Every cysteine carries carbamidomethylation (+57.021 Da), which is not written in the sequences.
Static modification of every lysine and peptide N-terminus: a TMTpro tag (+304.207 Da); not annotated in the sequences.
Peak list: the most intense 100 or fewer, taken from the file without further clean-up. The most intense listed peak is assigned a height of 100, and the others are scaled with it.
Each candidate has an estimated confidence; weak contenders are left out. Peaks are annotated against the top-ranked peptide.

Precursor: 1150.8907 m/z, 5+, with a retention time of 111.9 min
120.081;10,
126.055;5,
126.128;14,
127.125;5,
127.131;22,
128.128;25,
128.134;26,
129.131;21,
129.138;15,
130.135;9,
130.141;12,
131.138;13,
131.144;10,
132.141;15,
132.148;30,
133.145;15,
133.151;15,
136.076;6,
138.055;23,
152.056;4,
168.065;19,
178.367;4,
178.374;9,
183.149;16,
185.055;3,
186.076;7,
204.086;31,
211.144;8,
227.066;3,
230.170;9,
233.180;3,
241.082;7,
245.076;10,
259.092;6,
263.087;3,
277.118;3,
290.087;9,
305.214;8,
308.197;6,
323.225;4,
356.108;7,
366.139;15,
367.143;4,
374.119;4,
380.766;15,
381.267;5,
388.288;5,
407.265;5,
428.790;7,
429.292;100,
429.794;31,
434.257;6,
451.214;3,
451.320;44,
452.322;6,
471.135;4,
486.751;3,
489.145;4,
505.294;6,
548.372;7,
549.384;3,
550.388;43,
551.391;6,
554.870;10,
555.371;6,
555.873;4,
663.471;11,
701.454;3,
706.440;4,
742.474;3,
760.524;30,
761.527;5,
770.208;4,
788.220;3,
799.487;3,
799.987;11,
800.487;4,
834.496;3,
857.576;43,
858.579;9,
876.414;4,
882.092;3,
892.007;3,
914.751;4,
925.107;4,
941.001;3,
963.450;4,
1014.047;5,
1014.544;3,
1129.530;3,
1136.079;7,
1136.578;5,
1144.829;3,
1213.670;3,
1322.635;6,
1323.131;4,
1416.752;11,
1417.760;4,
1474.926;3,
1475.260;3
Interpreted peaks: 451.320 -> y1 | 550.388 -> y2 | 663.471 -> y3 | 760.524 -> y4 | 380.766 -> y4++ | 857.576 -> y5 | 429.292 -> y5++ | 742.474 -> b5++ | 799.987 -> b6++ | 941.001 -> b8++ | 876.414 -> b14+++ | 914.751 -> b15+++ | 834.496 -> b7-H3PO4++ | 892.007 -> b8-H3PO4++ | 1014.047 -> b10-H3PO4++ | 1136.079 -> b12-H3PO4++ | 1322.635 -> b15-H3PO4++ | 183.149 -> internal PI-CO | 211.144 -> internal PI | 227.066 -> internal ED-H2O | 241.082 -> internal EE-H2O | 245.076 -> internal ED | 259.092 -> internal EE | 277.118 -> internal EF | 308.197 -> internal PPI | 356.108 -> internal EDE-H2O | 374.119 -> internal EDE | 407.265 -> internal PPIV | 489.145 -> internal DEDE | 120.081 -> imm(F) | 305.214 -> intact tag | 126.128 -> reporter | 127.125 -> reporter | 127.131 -> reporter | 128.128 -> reporter | 128.134 -> reporter | 129.131 -> reporter | 129.138 -> reporter | 130.135 -> reporter | 130.141 -> reporter | 131.138 -> reporter | 131.144 -> reporter | 132.141 -> reporter | 132.148 -> reporter | 133.145 -> reporter | 133.151 -> reporter | 381.267 -> y4++ isotope | 429.794 -> y5++ isotope | 452.322 -> y1 isotope | 551.391 -> y2 isotope | 761.527 -> y4 isotope | 800.487 -> b6++ isotope | 858.579 -> y5 isotope | 1014.544 -> b10-H3PO4++ isotope | 1136.578 -> b12-H3PO4++ isotope | 1323.131 -> b15-H3PO4++ isotope
Leading candidate: NAKKEDS[Phospho]DEDEDEEDEDDS[Phospho]DEDEDDEEEDEFEPPIVK (confidence 0.99)
Mods: phosphorylation on S7 and phosphorylation on S19 | Calculated monoisotopic mass: 5749.4042 Da | Error: +2.2 ppm | Intensity explained: 73%

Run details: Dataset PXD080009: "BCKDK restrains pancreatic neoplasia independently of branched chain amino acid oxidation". Sampled organism(s): Mus musculus. Conditions of this sample: material: pancreas tissue; extract: phosphopeptide enrichment (Fe-NTA). Protein digestion was performed with trypsin. Acquisition: HCD on Orbitrap Fusion Lumos.